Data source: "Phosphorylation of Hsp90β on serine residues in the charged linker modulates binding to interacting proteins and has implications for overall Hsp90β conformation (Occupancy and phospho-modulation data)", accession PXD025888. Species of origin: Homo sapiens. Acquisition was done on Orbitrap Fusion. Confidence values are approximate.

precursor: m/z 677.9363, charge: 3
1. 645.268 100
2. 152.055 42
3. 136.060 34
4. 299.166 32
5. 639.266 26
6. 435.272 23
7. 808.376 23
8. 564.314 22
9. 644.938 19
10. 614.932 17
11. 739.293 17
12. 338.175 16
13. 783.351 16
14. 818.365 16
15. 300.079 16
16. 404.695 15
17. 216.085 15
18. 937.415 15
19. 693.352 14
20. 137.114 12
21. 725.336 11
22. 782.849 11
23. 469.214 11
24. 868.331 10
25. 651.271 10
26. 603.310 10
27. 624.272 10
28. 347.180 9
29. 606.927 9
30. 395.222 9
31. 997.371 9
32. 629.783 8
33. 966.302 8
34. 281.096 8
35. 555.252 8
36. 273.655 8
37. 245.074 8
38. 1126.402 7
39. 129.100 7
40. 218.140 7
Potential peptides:
#1 DR(+10.01)IC(+57.02)S(+79.97)DEEEDEEK(+8.01)GGR(+10.01) | firm, 99%
Formula: C55[13C]18H119N14[15N]10O38PS; Calculated mass: 2030.7883 Da; Mass error: -0.6 ppm; Protein match: Ubinuclein-1 (UBN1, Q9NPG3); Location: 489-504; Measured neutral mass: 2030.787 Da
Annotated peaks:
299.166	y3
435.272	y4
218.140	y4^2
564.314	y5
693.352	y6
347.180	y6^2
808.376	y7
404.695	y7^2
937.415	y8
469.214	y8^2
395.222	b3
555.252	b4
966.302	b7
273.655	y5-H2O^2
338.175	y6-H2O^2
624.272	b5-H3PO4
868.331	b7-H3PO4
997.371	b8-H3PO4
1126.402	b9-H3PO4
645.268	precursor-H3PO4^3
245.074	int DE